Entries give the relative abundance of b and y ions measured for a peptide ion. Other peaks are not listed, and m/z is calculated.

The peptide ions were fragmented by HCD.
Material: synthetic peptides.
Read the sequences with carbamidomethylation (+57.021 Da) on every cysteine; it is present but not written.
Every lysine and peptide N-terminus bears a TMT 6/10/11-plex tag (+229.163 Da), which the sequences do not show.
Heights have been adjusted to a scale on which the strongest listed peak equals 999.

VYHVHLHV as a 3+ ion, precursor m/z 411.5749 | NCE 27
118.086/200 [y1]
253.148/140 [y4++]
255.145/569 [y2]
302.682/170 [y5++]
315.184/659 [b3++]
329.239/160 [b1]
364.718/110 [b4++]
368.229/170 [y3]
371.211/60 [y6++]
433.248/999 [b5++]
452.743/30 [y7++]
489.790/480 [b6++]
492.302/739 [b2]
505.288/340 [y4]
558.319/320 [b7++]
604.357/170 [y5]
629.361/529 [b3]
728.429/280 [b4]
741.415/10 [y6]
865.488/60 [b5]
978.572/80 [b6]

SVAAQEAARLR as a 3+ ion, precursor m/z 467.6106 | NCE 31
175.119/420 [y1]
222.656/20 [y3++]
258.174/30 [y4++]
288.203/110 [y2]
293.693/500 [y5++]
317.202/80 [b1]
358.214/50 [y6++]
416.271/330 [b2]
422.243/60 [y7++]
444.304/30 [y3]
457.762/100 [y8++]
487.308/999 [b3]
493.281/150 [y9++]
515.341/90 [y4]
542.815/160 [y10++]
557.314/490 [b9++]
558.345/819 [b4]
613.856/240 [b10++]
686.403/330 [b5]
715.421/120 [y6]
815.446/210 [b6]
843.480/50 [y7]
886.483/30 [b7]
914.517/30 [y8]

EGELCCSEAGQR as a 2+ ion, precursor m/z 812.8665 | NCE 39
175.119/659 [y1]
303.178/60 [y2]
359.213/390 [b1]
360.199/120 [y3]
416.234/210 [b2]
431.236/589 [y4]
545.277/999 [b3]
560.279/80 [y5]
647.311/120 [y6]
658.361/569 [b4]
807.341/130 [y7]
818.392/290 [b5]
967.372/110 [y8]
978.422/120 [b6]
1065.454/110 [b7]
1080.456/170 [y9]
1194.497/120 [b8]
1209.499/30 [y10]
1265.534/40 [b9]
1266.520/230 [y11]
1322.555/20 [b10]

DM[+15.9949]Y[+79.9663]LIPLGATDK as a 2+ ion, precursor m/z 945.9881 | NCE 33
345.197/300 [b1]
376.276/699 [y1]
491.303/90 [y2]
492.233/40 [b2]
592.350/90 [y3]
663.387/50 [y4]
720.409/190 [y5]
735.262/50 [b3]
833.493/40 [y6]
848.346/180 [b4]
930.546/999 [y7]
961.430/400 [b5]
1043.630/90 [y8]
1156.714/40 [y9]
1171.567/40 [b7]
1299.626/10 [b9]
1399.744/20 [y10]
1515.700/50 [b11]
1546.779/20 [y11]

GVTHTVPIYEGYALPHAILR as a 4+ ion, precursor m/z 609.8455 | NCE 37
175.119/140 [y1]
288.203/80 [y2]
305.195/240 [y5++]
312.687/779 [b4++]
353.722/400 [y6++]
363.211/999 [b5++]
386.260/120 [b2]
401.287/100 [y3]
410.264/40 [y7++]
412.745/180 [b6++]
461.271/60 [b7++]
472.324/240 [y4]
487.308/360 [b3]
517.813/120 [b8++]
538.300/20 [y14+++]
555.825/40 [y10++]
599.345/60 [b9++]
609.383/200 [y5]
620.346/20 [y11++]
624.367/120 [b4]
663.866/40 [b10++]
692.377/160 [b11++]
701.878/40 [y12++]
706.436/819 [y6]
725.414/140 [b5]
806.946/20 [y14++]
819.520/120 [y7]
824.483/160 [b6]
890.557/140 [y8]
1053.620/40 [y9]
1110.642/100 [y10]
1239.684/20 [y11]